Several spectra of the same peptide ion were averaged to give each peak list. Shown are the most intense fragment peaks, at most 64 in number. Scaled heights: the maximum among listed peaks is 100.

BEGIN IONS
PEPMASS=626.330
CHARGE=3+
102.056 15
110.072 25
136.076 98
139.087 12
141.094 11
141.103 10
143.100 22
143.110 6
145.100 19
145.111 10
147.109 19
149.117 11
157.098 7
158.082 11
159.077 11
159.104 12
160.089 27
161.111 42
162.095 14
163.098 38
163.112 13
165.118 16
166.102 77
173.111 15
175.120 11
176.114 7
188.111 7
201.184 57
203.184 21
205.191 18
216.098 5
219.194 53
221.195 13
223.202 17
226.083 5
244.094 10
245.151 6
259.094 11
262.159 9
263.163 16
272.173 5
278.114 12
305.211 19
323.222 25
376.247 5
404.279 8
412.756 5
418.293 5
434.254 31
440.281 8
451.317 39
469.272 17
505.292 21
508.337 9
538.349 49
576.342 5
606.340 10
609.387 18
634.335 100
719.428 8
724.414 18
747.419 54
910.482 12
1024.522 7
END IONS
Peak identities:
y1 +K(itraq8)	451.32
y2 +S	538.35
y3 +A	609.39
y4 +N(deam)	724.41
b1 +(itraq8)-E	434.25
b2 +A	505.29
b3 +E	634.34
b4 +I	747.42
b5 +Y	910.48
b6 +N	1024.52
a3	606.34
a4	719.43
imm E	102.06
imm Y	136.08
tag ion	305.21
Peptide: (itraq8)-EAEIYNEN(deam)ASK(itraq8)
Estimated probability: 98%
Other possibilities: none
Mods: an iTRAQ 8-plex tag on the N-terminus, deamidation on N8 and an iTRAQ 8-plex tag on K11; Explained intensity: 38%; Source protein: Flavohemoprotein (hmp, P24232); Location: 135-145

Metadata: The sample analysed here came from Escherichia coli. The data were collected using HCD fragmentation.